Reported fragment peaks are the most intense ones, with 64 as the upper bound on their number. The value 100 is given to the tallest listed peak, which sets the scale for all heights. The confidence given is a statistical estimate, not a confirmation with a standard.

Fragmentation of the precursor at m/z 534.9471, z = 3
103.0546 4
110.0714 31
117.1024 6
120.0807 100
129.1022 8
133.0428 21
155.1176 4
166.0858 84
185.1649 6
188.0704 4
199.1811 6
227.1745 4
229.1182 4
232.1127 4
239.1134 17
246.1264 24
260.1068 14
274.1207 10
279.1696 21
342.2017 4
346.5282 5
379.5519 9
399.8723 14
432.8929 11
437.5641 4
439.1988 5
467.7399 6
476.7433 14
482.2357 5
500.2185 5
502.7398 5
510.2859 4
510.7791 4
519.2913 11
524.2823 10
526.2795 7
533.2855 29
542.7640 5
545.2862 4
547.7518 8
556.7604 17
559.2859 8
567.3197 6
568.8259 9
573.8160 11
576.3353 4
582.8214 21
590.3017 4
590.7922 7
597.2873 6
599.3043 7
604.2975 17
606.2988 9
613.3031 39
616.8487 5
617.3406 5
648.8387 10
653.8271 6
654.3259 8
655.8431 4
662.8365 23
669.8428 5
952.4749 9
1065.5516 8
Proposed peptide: HTKDNKDLIVC[Carbamidomethyl]LF
P(correct): 0.99
Modifications: carbamidomethylation on C11
Elemental formula: C71H115N19O21S
Calculated mass: 1601.8236 Da
Precursor error: -2.6 ppm
Intensity explained: 62%
Cleavages seen: 7 of 12
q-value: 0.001
Protein match: Unconventional myosin-Id (MYO1D, O94832)
Species: Homo sapiens
Fragment ions:
ion	m/z
H immonium	110.0714
F immonium	120.0807
C(cam) immonium	133.0428
y1	166.0858
internal LI-CO	199.1811
internal LI	227.1745
internal DL	229.1182
internal VC[Carbamidomethyl]-CO	232.1127
b2	239.1134
internal C[Carbamidomethyl]L-CO	246.1264
internal VC[Carbamidomethyl]	260.1068
internal C[Carbamidomethyl]L	274.1207
y2	279.1696
internal DLI	342.2017
y3	439.1988
b8-H2O²⁺	467.7399
b8²⁺	476.7433
b4	482.2357
b9-H2O²⁺	524.2823
b9²⁺	533.2855
b10-H2O²⁺	573.8160
b10²⁺	582.8214
b11-H2O²⁺	653.8271
b11-NH3²⁺	654.3259
b11²⁺	662.8365
b8	952.4749

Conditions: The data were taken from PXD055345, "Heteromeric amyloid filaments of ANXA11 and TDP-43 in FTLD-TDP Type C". The sample is from Homo sapiens. Experimental condition: material: prefrontal cortex, sarkosyl-insoluble filament extract; clinical group: FTLD-TDP type C; extract: sarkosyl-insoluble, chymotrypsin digest; fraction: 5. Protease: chymotrypsin. Instrument: Q Exactive Plus (fragmentation by HCD).